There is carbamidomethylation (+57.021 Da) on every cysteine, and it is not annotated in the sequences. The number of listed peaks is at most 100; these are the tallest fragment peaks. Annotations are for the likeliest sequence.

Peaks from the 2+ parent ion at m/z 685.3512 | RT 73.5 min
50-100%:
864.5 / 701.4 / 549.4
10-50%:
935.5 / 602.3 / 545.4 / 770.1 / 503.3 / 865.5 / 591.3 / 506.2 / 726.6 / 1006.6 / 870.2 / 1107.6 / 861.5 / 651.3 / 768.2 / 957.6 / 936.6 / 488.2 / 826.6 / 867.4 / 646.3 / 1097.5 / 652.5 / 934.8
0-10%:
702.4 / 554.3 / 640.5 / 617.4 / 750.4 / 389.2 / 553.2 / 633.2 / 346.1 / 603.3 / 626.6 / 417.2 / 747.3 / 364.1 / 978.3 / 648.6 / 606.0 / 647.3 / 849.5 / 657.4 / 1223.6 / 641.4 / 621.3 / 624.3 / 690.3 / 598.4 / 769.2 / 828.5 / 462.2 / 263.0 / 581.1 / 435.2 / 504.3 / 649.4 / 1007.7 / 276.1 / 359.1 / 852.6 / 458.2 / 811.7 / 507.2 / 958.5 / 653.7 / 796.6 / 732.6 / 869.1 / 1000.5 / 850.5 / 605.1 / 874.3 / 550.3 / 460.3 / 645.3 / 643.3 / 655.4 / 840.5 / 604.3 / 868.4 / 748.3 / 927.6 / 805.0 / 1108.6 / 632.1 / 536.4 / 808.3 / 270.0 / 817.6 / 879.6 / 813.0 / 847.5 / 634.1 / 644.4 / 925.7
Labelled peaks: y2 +EK = 276.1 | y3 +I = 389.2 | y4 +N = 503.3 | y5 +V = 602.3 | y6 +V = 701.4 | y7 +Y = 864.5 | y8 +A = 935.5 | y9 +A = 1006.6 | y10 +T = 1107.6 | y10^2 = 554.3 | b2 +FD = 263.0 | b3 +T = 364.1 | b4 +A = 435.2 | b5 +A = 506.2 | b7 +YV = 768.2 | b8 +V = 867.4 | b11 +NIE = 1223.6 | y7-NH3 = 847.5 | y10-H2O^2 = 545.4 | b3-H2O = 346.1 | b4-H2O = 417.2 | b5-H2O = 488.2 | b6-H2O = 651.3 | b7-H2O = 750.4 | y4+i = 504.3 | b5+i = 507.2 | y5+i = 603.3 | y6+i = 702.4 | b7+i = 769.2 | y7+i = 865.5 | b8+i = 868.4 | y8+i = 936.6 | y9+i = 1007.7 | y10+i = 1108.6
Best hit: FDTAAYVVNIEK (99%)
Precursor error: -3.4 ppm
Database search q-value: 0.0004
From protein: DUF1410 domain-containing protein (mhp447, Q600K8)
Protein's organism: Mesomycoplasma hyopneumoniae
Observed mass: 1368.688 Da
Specificity: one end was not made by the enzyme

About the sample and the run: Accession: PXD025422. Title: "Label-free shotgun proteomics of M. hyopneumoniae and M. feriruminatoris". Species listed for the study: Mesomycoplasma hyopneumoniae 232 and Mycoplasma feriruminatoris. Sample conditions: strain: 232; material: cells; medium: Hayflick medium without glucose with 0.5% sodium pyruvate; time: 48 h growth. Proteins were proteolysed with trypsin. Recorded with CID fragmentation (instrument: LTQ Orbitrap Velos). Fragment tolerance: 0.5 m/z.